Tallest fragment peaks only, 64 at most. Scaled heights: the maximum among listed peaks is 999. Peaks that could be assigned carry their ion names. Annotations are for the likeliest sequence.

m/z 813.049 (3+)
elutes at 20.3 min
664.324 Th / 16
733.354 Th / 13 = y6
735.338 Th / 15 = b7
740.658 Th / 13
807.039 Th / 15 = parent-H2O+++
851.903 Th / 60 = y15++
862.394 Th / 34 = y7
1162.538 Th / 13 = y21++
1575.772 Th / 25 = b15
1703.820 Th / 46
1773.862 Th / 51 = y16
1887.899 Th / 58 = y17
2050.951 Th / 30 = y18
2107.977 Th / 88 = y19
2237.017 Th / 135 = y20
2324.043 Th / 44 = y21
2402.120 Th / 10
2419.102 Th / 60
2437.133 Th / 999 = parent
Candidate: ISEGYNAPSVHASYVEATEEQR
Match probability: 90%
Formula: C104H157N29O39 | Calculated mass: 2436.1193 Da | Intensity explained: 92% | Backbone bonds with an ion: 9 of 21 | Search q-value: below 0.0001 | Stretches of unproven order: P8-V15, A17-R22

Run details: Taxon: Phytophthora nicotianae. Experimental condition: material: zoospore flagella membrane fraction; time: zoospore stage; medium: V8 liquid medium, then 2% water agar for 7 days, zoospores released in water; extract: membrane-enriched (Mem-PER), SDS-PAGE gel band in-gel tryptic digest. enzyme=trypsin. Measured on timsTOF Pro.